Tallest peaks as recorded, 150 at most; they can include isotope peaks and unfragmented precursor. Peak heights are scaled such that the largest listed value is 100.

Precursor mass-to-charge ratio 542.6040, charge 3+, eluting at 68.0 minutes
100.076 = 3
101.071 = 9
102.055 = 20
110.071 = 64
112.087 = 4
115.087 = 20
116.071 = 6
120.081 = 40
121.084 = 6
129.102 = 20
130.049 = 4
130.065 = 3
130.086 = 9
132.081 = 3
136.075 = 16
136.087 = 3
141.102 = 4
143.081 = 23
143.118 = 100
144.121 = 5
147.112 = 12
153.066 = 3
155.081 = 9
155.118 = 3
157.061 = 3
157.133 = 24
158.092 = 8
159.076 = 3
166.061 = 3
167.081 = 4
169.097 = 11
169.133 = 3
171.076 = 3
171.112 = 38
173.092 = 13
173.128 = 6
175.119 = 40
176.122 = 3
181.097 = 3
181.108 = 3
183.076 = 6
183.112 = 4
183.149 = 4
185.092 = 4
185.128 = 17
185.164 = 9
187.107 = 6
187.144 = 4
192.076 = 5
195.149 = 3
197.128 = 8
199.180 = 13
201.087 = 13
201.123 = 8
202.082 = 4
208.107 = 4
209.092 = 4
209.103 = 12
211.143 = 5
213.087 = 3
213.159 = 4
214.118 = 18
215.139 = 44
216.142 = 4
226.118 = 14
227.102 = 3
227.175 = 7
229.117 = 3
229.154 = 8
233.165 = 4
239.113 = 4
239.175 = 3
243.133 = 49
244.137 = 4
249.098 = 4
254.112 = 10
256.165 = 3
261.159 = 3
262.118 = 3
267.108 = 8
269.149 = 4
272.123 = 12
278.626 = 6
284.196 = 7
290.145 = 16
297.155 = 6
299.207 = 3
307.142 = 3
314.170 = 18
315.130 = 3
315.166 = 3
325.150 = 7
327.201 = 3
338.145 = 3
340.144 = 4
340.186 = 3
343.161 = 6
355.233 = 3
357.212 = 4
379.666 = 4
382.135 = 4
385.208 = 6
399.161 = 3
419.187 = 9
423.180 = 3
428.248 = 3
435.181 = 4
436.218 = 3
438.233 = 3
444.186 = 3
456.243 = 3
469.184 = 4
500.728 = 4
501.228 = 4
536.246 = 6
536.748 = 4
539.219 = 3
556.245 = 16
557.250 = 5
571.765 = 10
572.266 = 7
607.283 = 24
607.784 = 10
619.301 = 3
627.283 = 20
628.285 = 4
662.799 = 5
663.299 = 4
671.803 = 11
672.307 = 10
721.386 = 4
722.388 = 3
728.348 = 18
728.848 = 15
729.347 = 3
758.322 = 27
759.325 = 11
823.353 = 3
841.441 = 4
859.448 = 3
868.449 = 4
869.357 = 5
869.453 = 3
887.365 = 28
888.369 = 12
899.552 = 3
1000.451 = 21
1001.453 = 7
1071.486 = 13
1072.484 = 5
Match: AVLEAAALEMAHEDR
Confidence: 99%
Mods: none | Molecular formula: C68H112N20O24S | Precursor error: +1.4 ppm | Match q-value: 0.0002 | Neutral mass: 1624.790 Da
Peak labels: 143.118 = a2, 110.071 = imm H, 243.133 = internal-LE, 215.139 = internal-LE-CO, 175.119 = y1, 171.112 = b2, 887.365 = y7, 758.322 = y6, 157.133 = internal-AL-CO, 607.283 = y11++, 143.081 = internal-AA, 1000.451 = y8, 627.283 = y5, 102.055 = imm E, 115.087 = internal-AA-CO, 314.170 = internal-LEA, 728.348 = y13++, 214.118 = internal-AAA, 185.128 = internal-AL, 556.245 = y4, 290.145 = y2, 728.848 = y13++ 13C, 1071.486 = y9, 201.087 = internal-EA, 173.092 = internal-EA-CO, 272.123 = internal-EAA, 209.103 = internal-AH, 888.369 = y7 13C, 671.803 = y12++, 759.325 = y6 13C, 607.784 = y11++ 13C, 571.765 = y10++, 254.112 = internal-EAA-H2O, 672.307 = y12++ 13C, 185.164 = internal-VL-CO, 419.187 = y3, 267.108 = internal-HE, 158.092 = y1-NH3, 1001.453 = y8 13C, 284.196 = b3, 572.266 = y10++ 13C, 385.208 = internal-LEAA, 536.246 = y9++, 343.161 = internal-EAAA, 183.076 = internal-EA-H2O, 278.626 = y4++, 144.121 = a2 13C, 662.799 = y12-H2O++, 869.357 = y7-H2O, 1072.484 = y9 13C, 557.250 = y4 13C, 213.159 = internal-VL, 244.137 = internal-LE 13C, 628.285 = y5 13C, 249.098 = internal-HE-H2O, 379.666 = y6++, 382.135 = internal-HED, 340.144 = internal-MAH, 536.748 = y9++ 13C, 501.228 = y8++ 13C, 112.087 = imm R-NH3, 663.299 = y12-H2O++ 13C, 216.142 = internal-LE-CO 13C, 435.181 = y7-H2O++, 500.728 = y8++, 469.184 = internal-EMAH, 239.113 = internal-HE-CO, 181.108 = internal-AH-CO, 256.165 = internal-AAL, 729.347 = y13++ 13C2, 539.219 = y4-NH3, 444.186 = y7++, 338.145 = internal-AHE, 176.122 = y1 13C, 327.201 = internal-AAAL

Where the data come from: The sample comes from Brugia malayi. Recorded for this sample: material: microfilariae; time: microfilariae; treatment: PNGase F deglycosylation in 18O water; extract: total tryptic peptides (no enrichment). The sample was digested using trypsin. Fragmentation was carried out by HCD, with Q Exactive as the instrument.